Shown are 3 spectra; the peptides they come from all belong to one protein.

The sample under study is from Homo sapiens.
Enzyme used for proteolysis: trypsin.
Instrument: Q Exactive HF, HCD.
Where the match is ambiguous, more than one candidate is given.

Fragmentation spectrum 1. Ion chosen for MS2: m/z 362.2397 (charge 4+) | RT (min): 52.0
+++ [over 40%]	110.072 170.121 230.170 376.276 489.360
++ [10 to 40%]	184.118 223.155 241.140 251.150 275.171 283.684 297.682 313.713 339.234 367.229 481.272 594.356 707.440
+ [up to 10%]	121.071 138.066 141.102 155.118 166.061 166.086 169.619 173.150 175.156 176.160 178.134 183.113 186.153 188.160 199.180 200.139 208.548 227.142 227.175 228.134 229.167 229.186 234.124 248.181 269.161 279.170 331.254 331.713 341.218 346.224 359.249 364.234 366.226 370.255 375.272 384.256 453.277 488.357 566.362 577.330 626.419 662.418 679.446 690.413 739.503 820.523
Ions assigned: y1 376.28 | y2 489.36 | y3 626.42 | y3^2 313.71 | y4 739.50 | y4^2 370.26 | b1 367.23 | b1^2 184.12 | b2 481.27 | b2^2 241.14 | b3 594.36 | b3^2 297.68 | b4 707.44 | b5 820.52 | y1-NH3 359.25 | b3-NH3 577.33 | b4-NH3 690.41 | a1 339.23 | a2 453.28 | a3 566.36 | a4 679.45 | int LL-CO 199.18 | int NL-CO 200.14 | int LH-CO 223.16 | int LL 227.18 | int NL 228.13 | int LH 251.15 | int NLL 341.22 | int LLH 364.23 | immonium H 110.07 | tag ion 230.17
Candidate peptides:
1. [TMT6plex]-HNLLLHLK[TMT6plex] | 99%

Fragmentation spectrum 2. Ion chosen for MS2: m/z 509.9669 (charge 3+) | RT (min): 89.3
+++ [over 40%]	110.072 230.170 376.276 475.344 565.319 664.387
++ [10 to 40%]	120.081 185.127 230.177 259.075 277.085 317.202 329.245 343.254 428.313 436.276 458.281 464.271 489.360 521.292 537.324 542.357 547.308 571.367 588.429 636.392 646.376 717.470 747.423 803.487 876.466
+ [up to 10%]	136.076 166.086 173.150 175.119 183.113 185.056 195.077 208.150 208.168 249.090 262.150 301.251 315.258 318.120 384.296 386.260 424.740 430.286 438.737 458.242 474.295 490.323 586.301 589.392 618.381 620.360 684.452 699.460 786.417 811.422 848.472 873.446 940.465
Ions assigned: y1 376.28 | y2 475.34 | y3 588.43 | y4 717.47 | b1 317.20 | b2 464.27 | b3 565.32 | b4 664.39 | b5 811.42 | b6 940.47 | y4-H2O 699.46 | b3-H2O 547.31 | b4-H2O 646.38 | b5-CH4SO 747.42 | b6-CH4SO 876.47 | a2 436.28 | a3 537.32 | a4 636.39 | int M[Oxidation]E-CO 249.09 | int M[Oxidation]E-H2O 259.08 | int M[Oxidation]E 277.09 | immonium F 120.08 | tag ion 230.17
Candidate peptides:
1. [TMT6plex]-SFTVM[Oxidation]ELVK[TMT6plex] | 99%

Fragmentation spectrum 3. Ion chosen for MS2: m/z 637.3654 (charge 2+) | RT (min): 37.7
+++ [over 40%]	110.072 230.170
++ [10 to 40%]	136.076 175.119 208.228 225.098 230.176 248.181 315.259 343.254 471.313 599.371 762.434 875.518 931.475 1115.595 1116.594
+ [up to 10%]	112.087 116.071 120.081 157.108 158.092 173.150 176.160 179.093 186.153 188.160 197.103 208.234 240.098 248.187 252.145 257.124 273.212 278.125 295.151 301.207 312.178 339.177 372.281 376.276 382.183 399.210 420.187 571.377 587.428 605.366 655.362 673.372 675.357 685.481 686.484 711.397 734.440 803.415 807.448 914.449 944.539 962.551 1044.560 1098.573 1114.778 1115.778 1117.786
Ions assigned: y1 175.12 | y2 312.18 | y3 399.21 | y5 675.36 | y6 803.42 | y7 931.48 | b1 343.25 | b2 471.31 | b3 599.37 | b4 762.43 | b5 875.52 | b6 962.55 | y1-H2O 157.11 | y1-NH3 158.09 | y2-NH3 295.15 | y3-NH3 382.18 | y7-NH3 914.45 | b6-H2O 944.54 | a1 315.26 | a3 571.38 | a4 734.44 | int SH-CO 197.10 | int SH 225.10 | int QQ 257.12 | int QQY 420.19 | immonium H 110.07 | immonium R-NH3 112.09 | immonium Y 136.08 | tag ion 230.17
Candidate peptides:
1. [TMT6plex]-IQQYISHR | 99%

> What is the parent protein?
Endoribonuclease LACTB2 (LACTB2, Q53H82).

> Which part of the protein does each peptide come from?
IQQYISHR (210-217), SFTVMELVK (235-243), HNLLLHLK (259-266).

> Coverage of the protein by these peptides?
25 of 288 residues, which is 9%.